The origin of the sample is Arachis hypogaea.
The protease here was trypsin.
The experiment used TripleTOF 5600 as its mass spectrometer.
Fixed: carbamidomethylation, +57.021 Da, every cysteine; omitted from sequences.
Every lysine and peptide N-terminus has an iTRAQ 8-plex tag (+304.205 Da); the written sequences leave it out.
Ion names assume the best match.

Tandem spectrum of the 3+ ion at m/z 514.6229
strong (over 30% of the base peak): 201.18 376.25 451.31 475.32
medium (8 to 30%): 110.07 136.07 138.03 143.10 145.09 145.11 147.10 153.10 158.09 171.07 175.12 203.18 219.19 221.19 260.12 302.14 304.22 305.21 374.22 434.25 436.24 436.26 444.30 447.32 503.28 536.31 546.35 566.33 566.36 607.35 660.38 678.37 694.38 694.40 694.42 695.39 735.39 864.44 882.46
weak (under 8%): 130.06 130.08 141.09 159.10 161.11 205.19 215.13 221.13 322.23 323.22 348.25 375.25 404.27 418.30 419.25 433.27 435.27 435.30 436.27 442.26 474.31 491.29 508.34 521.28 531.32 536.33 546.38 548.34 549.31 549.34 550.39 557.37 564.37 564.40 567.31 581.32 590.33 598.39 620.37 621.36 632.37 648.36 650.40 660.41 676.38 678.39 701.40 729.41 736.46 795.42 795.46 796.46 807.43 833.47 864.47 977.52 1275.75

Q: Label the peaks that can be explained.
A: [(175.12, "y1"), (435.27, "y3"), (536.31, "y4"), (607.35, "y5"), (694.38, "y6"), (795.42, "y7"), (882.46, "y8"), (376.25, "b1"), (475.32, "b2"), (546.35, "b3"), (660.38, "b4"), (590.33, "y5-NH3"), (864.44, "y8-H2O"), (729.41, "b5-H2O"), (348.25, "a1"), (447.32, "a2"), (305.21, "whole tag")]

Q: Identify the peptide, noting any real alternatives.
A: AVANSTSATFLR
Match confidence: 0.99

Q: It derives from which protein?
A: AAA+ ATPase domain-containing protein (Ahy_A06g027839, A0A445CPZ1), residues 244 to 255; it is shared, with other genes numbering 1.